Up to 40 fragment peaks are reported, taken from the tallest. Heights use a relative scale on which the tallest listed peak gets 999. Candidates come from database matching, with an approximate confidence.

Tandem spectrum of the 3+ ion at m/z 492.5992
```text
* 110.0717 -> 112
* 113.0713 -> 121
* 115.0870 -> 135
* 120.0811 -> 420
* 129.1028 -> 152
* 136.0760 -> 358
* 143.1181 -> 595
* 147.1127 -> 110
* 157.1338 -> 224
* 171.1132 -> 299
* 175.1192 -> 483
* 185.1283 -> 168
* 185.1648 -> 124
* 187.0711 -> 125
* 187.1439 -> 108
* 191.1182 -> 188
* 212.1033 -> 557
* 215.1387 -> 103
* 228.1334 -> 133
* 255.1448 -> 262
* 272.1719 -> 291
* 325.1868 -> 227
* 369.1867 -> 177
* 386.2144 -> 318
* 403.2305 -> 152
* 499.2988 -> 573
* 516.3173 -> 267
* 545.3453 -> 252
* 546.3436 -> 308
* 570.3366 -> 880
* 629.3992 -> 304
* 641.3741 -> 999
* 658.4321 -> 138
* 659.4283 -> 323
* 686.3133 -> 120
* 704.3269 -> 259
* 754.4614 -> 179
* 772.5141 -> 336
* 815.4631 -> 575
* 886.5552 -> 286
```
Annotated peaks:
y1 +R 175.1192
y2 +P 272.1719
y3 +N 386.2144
y4 +I 499.2988
y5 +A 570.3366
y6 +A 641.3741
y7 +L 754.4614
b2 +IG 171.1132
y2-NH3 255.1448
y3-NH3 369.1867
b7-H2O 704.3269
a2 143.1181
LA-CO internal 157.1338
LA internal 185.1283
TL-CO internal 187.1439
NP internal 212.1033
TL internal 215.1387
IN internal 228.1334
INP internal 325.1868
Y immonium 136.0760
Suggested sequence: IGTDYATLAAINPR, very strong, 99%
PTMs: none; Formula: C65H106N18O21; Precursor error: -1.5 ppm; Explained intensity: 61%; Cleavages seen: 8 of 13; Protein: Formyl-CoA transferase (FRAAL3522, Q0RJZ5); Species: Frankia alni; Order not fixed by the main ion series: I1-G2, T3-T7

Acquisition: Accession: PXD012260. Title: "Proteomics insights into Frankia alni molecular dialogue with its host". The origin of the sample is Frankia alni ACN14a. Sample conditions: strain: ACN14a. The peptides come from proteins digested with trypsin. Measured on Q Exactive.